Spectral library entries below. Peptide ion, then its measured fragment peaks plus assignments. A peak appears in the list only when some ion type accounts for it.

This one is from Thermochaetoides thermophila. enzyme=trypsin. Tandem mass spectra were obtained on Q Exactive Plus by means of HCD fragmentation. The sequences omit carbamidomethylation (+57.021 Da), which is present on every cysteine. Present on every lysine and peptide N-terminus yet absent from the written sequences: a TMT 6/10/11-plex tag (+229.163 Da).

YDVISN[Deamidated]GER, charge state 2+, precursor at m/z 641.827
158.092	6	y1-NH3
175.119	47	y1
230.170	33	cleaved tag
361.181	100	y3
365.237	6	a1
393.233	10	b1
458.198	10	y4-H2O
476.209	16	y4
508.259	46	b2
546.215	7	y5-NH3
563.239	7	y5
607.328	33	b3
632.821	9	precursor-H2O 2+
676.327	9	y6
720.412	26	b4
775.394	24	y7
807.444	15	b5
890.421	12	y8
922.471	73	b6
1108.529	10	b8
Reliability: 0.99

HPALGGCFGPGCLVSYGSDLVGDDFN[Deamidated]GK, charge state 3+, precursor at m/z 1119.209
155.081	5	int. GP
230.169	22	cleaved tag
315.112	11	int. PGC
339.234	5	a1
367.228	46	b1
376.274	11	y1
428.195	8	int. PGCL
433.296	100	y2
461.741	7	b7 2+
527.263	5	int. PGCLV
535.318	17	b3
548.323	35	y3
563.786	27	b9 2+
620.408	5	a4
640.823	16	b11 2+
648.402	21	b4
695.392	31	y4
705.424	9	b5
720.838	38	b12 2+
762.445	8	b6
777.380	19	b13 2+
810.420	22	y5
826.914	10	b14 2+
827.416	12	b14 2+ isotope
861.425	13	b15-H2O 2+
861.927	19	b15-H2O 2+ isotope
870.432	5	b15 2+
870.934	6	b15 2+ isotope
894.477	7	a7
922.475	18	b7
925.443	13	y6
982.466	88	y7
1041.547	10	a8
1069.542	35	b8
1081.531	29	y8
1126.563	53	b9
1194.619	13	y9
1280.635	6	b11
1281.637	6	b11 isotope
1309.650	5	y10
1396.673	5	y11
1453.697	13	y12
1703.782	5	y14
Reliability: 0.99

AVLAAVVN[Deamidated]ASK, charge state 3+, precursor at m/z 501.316
159.076	2	int. AS
187.071	1	int. N[Deamidated]A
187.107	2	int. VN[Deamidated]-CO
215.102	5	int. VN[Deamidated]
230.170	6	cleaved tag
301.206	3	b1
314.170	3	int. VVN[Deamidated]
372.280	1	a2
376.275	18	y1
400.275	6	b2
445.295	1	y2-H2O
463.306	37	y2
513.359	11	b3
516.332	2	y3-H2O
534.344	30	y3
584.395	41	b4
627.437	3	a5
631.360	5	y4-H2O
649.371	51	y4
655.433	100	b5
726.507	3	a6
730.430	3	y5-H2O
748.439	16	y5
754.501	41	b6
853.570	1	b7
968.594	2	b8
Reliability: 0.99

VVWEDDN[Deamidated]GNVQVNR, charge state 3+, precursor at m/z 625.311
159.091	18	imm W
175.119	16	y1
228.134	5	int. VQ
230.170	16	cleaved tag
231.061	8	int. DD
272.135	8	y2-NH3
287.098	7	int. N[Deamidated]GN
289.161	27	y2
301.243	12	a1
329.238	38	b1
388.229	41	y3
400.311	10	a2
428.306	100	b2
498.279	8	y4-H2O
499.258	14	y4-NH3
516.288	85	y4
586.390	11	a3
614.384	67	b3
615.350	37	y5
712.375	6	y6-NH3
715.434	9	a4
729.400	35	y6
743.428	48	b4
769.394	8	y7-NH3
786.420	31	y7
858.454	33	b5
884.421	9	y8-NH3
901.446	37	y8
955.469	5	b6-H2O
973.482	40	b6
1016.473	17	y9
1088.510	5	b7
1131.500	13	y10
1145.530	12	b8
1241.558	6	b9-H2O
1242.551	6	b9-NH3
1259.573	15	b9
Reliability: 0.99